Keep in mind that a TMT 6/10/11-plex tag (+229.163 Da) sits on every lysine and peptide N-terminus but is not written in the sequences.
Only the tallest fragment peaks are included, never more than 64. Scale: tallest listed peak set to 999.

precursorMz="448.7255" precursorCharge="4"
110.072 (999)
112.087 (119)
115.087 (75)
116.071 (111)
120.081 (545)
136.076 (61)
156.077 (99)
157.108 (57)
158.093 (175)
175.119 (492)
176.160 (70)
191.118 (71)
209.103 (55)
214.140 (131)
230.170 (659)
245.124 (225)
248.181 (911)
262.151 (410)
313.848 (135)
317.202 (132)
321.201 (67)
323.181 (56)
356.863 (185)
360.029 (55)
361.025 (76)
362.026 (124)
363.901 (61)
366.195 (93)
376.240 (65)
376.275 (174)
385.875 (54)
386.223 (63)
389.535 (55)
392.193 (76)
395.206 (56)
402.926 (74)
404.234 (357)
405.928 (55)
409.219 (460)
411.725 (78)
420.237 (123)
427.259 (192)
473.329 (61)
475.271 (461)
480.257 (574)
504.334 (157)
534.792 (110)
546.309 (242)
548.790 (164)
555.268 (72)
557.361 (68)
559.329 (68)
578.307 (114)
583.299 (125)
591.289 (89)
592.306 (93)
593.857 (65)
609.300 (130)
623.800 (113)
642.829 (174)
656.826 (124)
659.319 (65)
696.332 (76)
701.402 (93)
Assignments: [(175.12, "y1 +R"), (262.15, "y2 +S"), (409.22, "y3 +F"), (480.26, "y4 +A"), (609.30, "y5 +E"), (696.33, "y6 +S"), (555.27, "y9 2+ +RQE"), (623.80, "y10 2+ +H"), (659.32, "y11 2+ +A"), (317.20, "b1 +S"), (404.23, "b2 +S"), (475.27, "b3 +A"), (546.31, "b4 +A"), (420.24, "b6 2+ +HR"), (323.18, "b7 3+ +Q"), (548.79, "b8 2+ +E"), (366.20, "b8 3+"), (592.31, "b9 2+ +S"), (395.21, "b9 3+"), (656.83, "b10 2+ +E"), (157.11, "y1-H2O"), (158.09, "y1-NH3"), (245.12, "y2-NH3"), (392.19, "y3-NH3"), (591.29, "y5-H2O"), (386.22, "b2-H2O"), (411.73, "b6-NH3 2+"), (583.30, "b9-H2O 2+"), (376.24, "a2"), (209.10, "internal AH"), (110.07, "imm(H)"), (112.09, "imm(R-NH3)"), (120.08, "imm(F)"), (230.17, "tag ion")]
Interpretation: SSAAHRQESEAFSR (prob. 99%)
Modified residues: only the fixed ones | Intensity explained: 67% | Bonds covered: 13 of 13 | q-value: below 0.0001 | Source protein: Myomesin-1 (MYOM1, A0A9L0SLX0) | Residues: 50-63 | Order not fixed by the main ion series: none

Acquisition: Origin (species): Equus caballus. Recorded for this sample: strain: Warmblood; material: gluteus medius muscle; mixed groups: myofibrillar myopathy and control horses in one TMT10 set; extract: RIPA buffer protein extract, tryptic peptides. The protease used was trypsin. MS used: Q Exactive HF.